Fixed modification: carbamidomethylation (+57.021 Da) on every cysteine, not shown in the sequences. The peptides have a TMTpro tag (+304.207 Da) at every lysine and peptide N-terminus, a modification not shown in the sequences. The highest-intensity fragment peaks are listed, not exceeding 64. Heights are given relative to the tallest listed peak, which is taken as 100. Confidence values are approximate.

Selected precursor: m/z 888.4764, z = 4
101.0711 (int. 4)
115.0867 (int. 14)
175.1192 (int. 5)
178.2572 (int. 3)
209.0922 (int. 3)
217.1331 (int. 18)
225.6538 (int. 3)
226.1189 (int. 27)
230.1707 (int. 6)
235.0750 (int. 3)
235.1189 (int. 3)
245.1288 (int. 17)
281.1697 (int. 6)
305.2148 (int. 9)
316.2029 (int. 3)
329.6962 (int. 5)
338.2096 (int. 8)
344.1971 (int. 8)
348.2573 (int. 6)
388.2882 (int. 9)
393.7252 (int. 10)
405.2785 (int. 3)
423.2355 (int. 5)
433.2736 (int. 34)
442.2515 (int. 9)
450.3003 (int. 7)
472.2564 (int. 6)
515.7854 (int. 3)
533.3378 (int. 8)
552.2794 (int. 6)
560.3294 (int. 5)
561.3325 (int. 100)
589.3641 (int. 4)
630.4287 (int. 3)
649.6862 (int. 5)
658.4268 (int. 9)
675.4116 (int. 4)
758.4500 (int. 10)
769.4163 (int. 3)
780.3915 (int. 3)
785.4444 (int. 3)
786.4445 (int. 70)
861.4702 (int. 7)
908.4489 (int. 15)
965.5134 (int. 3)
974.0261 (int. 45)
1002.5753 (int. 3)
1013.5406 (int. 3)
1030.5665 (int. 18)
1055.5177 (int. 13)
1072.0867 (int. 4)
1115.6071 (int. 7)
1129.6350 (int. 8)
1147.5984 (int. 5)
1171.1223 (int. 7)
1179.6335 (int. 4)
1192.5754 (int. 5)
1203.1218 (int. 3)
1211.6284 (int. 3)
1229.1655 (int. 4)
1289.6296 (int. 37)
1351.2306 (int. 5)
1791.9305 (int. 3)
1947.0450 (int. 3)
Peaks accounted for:
101.0711 → immonium Q
175.1192 → y1
217.1331 → PF-CO internal
226.1189 → QP internal
235.0750 → SM(ox) internal
235.1189 → PH internal
245.1288 → PF internal
305.2148 → whole tag
344.1971 → PFV internal
405.2785 → a1
423.2355 → y3
433.2736 → b1
472.2564 → QPFV internal
533.3378 → a2
552.2794 → y4
561.3325 → b2
649.6862 → y14+++
658.4268 → PQK internal
758.4500 → a4
769.4163 → b4-NH3
780.3915 → y6
786.4445 → b4
861.4702 → y12++
908.4489 → y8
965.5134 → y14-NH3++
974.0261 → y14++
1002.5753 → a6
1013.5406 → b6-NH3
1030.5665 → b6
1055.5177 → y9
1115.6071 → y17-CH4SO++
1129.6350 → b7
1147.5984 → y17++
1179.6335 → y18-CH4SO++
1192.5754 → y10
1203.1218 → y18-NH3++
1211.6284 → y18++
1289.6296 → y11
1947.0450 → y14
Match: QQPQPFVQSM(ox)LPQKPHFGAVEETFR 99%
PTMs: oxidation on M10 | Calculated monoisotopic mass: 3549.8688 Da | Precursor error: +2.2 ppm | Matched intensity: 80% | Stretches of unproven order: P3-Q4, P5-F6, S9-L11, P12-Q13, G18-A19, V20-E21, T23-F24

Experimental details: The analysed material came from Mus musculus. Conditions of this sample: material: heart. The digestion used trypsin. Fragmentation was carried out by HCD, with Orbitrap Fusion Lumos as the instrument.